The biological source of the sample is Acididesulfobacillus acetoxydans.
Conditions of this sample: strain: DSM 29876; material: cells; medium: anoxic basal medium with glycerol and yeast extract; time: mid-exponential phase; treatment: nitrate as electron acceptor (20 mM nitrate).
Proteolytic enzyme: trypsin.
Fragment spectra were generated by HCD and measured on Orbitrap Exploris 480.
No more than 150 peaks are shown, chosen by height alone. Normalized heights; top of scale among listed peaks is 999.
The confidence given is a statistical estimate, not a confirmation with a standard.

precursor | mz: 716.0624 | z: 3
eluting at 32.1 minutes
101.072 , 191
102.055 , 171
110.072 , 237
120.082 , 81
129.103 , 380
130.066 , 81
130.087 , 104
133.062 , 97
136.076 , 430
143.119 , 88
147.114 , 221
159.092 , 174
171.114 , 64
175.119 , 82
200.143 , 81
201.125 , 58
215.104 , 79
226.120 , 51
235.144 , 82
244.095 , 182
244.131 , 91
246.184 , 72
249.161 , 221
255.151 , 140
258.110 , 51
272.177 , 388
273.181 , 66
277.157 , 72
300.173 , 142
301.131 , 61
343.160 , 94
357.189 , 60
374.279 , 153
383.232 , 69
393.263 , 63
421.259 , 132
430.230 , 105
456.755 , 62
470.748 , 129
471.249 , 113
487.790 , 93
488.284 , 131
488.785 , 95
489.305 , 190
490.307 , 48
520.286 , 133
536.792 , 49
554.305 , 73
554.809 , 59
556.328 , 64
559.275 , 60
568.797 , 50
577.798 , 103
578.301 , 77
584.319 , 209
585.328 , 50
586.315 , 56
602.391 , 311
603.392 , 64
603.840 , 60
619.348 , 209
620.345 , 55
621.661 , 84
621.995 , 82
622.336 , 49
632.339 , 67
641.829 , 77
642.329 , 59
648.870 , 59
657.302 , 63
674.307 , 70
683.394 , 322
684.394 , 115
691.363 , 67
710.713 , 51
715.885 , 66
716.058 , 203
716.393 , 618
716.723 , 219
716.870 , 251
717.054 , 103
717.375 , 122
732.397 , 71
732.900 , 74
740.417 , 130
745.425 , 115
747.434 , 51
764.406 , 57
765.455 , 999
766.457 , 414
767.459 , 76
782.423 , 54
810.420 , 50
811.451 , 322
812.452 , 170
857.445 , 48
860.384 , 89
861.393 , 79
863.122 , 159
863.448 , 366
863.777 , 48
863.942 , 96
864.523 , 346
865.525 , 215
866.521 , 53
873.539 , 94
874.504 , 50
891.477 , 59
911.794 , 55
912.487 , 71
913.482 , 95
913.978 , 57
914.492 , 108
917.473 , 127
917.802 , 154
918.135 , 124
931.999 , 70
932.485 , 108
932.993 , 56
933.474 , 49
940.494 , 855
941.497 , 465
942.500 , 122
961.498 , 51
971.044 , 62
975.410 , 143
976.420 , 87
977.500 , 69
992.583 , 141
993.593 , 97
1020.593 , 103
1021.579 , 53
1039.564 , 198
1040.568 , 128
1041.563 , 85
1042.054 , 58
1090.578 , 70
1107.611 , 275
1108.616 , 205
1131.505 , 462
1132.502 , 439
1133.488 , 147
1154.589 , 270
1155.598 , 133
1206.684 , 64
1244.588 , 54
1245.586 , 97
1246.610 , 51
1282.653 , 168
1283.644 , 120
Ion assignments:
y1 +K 147.114
y2 +V 246.184
y3 +K 374.279
y4 +D 489.305
y5 +L 602.391
y6 +Y 765.455
y6++ 383.232
y7 +V 864.523
y8 +Q 992.583
y9 +D 1107.611
y9++ 554.305
y10 +V 1206.684
y10++ 603.840
y13++ +GAE 732.397
y16++ +HYV 931.999
y16+++ 621.661
b2 +GL 171.114
b4 +LH 421.259
b5 +Y 584.319
b6 +V 683.394
b7 +G 740.417
b8 +A 811.451
b9 +E 940.494
b9++ 470.748
b10 +V 1039.564
b10++ 520.286
b11 +D 1154.589
b11++ 577.798
b12 +Q 1282.653
b12++ 641.829
b13++ +V 691.363
y1-H2O 129.103
y1-NH3 130.087
y8-H2O++ 487.790
y8-NH3++ 488.284
y9-NH3 1090.578
b11-H2O++ 568.797
a2 143.119
a4 393.263
a5 556.328
prec+++ 716.058
VD internal 215.104
DQ internal 244.095
DK internal 244.131
YL-CO internal 249.161
GAE internal 258.110
YL internal 277.157
HY internal 301.131
VDQ internal 343.160
imm Q 101.072
imm E 102.055
imm H 110.072
imm Y 136.076
b9++ isotope 471.249
y8-NH3++ isotope 488.785
y4 isotope 490.307
y9++ isotope 554.809
b11++ isotope 578.301
b5 isotope 585.328
y5 isotope 603.392
y16+++ isotope 621.995
b12++ isotope 642.329
b6 isotope 684.394
y13++ isotope 732.900
y6 isotope 766.457
y6 2nd isotope 767.459
b8 isotope 812.452
y7 isotope 865.525
y7 2nd isotope 866.521
b9 isotope 941.497
b9 2nd isotope 942.500
y8 isotope 993.593
b10 isotope 1040.568
b10 2nd isotope 1041.563
y9 isotope 1108.616
b11 isotope 1155.598
Assignment: GLLHYVGAEVDQVYLDKVK - firm, 99%
Modifications: none | Molecular formula: C99H156N24O29 | Calculated mass: 2145.1470 Da | Precursor mass error: +8.5 ppm | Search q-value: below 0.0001